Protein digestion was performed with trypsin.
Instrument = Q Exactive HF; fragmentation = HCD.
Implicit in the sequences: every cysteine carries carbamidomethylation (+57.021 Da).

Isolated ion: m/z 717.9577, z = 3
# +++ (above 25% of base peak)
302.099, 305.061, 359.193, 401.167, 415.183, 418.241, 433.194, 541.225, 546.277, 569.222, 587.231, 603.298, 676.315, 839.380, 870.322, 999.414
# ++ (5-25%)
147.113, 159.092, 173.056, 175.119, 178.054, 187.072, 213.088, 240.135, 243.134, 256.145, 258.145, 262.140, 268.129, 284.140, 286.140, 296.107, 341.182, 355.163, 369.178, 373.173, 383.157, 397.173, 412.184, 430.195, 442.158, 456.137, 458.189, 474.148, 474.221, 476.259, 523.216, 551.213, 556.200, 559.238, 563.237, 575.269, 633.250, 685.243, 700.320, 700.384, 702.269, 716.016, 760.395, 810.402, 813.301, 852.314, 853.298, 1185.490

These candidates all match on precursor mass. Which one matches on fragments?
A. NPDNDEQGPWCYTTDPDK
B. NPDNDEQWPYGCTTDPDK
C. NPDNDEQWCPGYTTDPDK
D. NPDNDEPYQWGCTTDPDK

Option: A; peptide: NPDNDEQGPWCYTTDPDK. Matched fragment ions of the b and y series: 13 for A, 9 for B, 10 for C and 8 for D.

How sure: 99%
Peaks accounted for:
147.113  y1
159.092  Imm-W
262.140  y2
341.182  y3-H2O
359.193  y3
412.184  internal-EQGP
415.183  internal-TTDP
442.158  internal-PDND
474.148  internal-DNDE
474.221  y4
556.200  b5
575.269  y5
676.315  y6
685.243  b6
813.301  b7
839.380  y7
852.314  b8-H2O
853.298  b8-NH3
870.322  b8
999.414  y8
1185.490  y9